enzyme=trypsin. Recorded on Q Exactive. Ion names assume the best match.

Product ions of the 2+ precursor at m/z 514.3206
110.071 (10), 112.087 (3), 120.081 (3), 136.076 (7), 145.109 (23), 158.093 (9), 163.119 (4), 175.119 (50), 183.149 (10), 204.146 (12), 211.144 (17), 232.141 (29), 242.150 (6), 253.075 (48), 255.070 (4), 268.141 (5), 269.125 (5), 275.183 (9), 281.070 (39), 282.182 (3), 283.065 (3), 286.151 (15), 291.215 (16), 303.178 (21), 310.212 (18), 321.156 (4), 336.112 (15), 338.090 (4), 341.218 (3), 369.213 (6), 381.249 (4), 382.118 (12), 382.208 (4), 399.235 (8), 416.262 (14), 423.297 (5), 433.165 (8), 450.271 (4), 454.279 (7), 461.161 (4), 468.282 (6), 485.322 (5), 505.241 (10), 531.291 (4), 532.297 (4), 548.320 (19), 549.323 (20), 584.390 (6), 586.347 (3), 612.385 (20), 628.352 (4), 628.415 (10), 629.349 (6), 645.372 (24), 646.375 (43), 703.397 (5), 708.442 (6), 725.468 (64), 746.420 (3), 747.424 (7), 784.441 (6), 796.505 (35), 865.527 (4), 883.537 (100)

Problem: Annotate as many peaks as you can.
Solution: 175.119 y1 | 416.262 y3 | 628.415 y5 | 796.505 y7 | 232.141 b1 | 303.178 b2 | 612.385 b5 | 725.468 b6 | 158.093 y1-NH3 | 286.151 y2-NH3 | 399.235 y3-NH3 | 708.442 y6-NH3 | 204.146 a1 | 275.183 a2 | 584.390 a5 | 282.182 APL internal | 310.212 PLV internal | 341.218 VIQ internal | 381.249 APLV internal | 423.297 PLVI internal | 112.087 R-NH3 immonium | 145.109 tag ion

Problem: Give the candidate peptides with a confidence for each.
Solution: [iTRAQ4plex]-SAPLVIQR
Posterior probability: 98%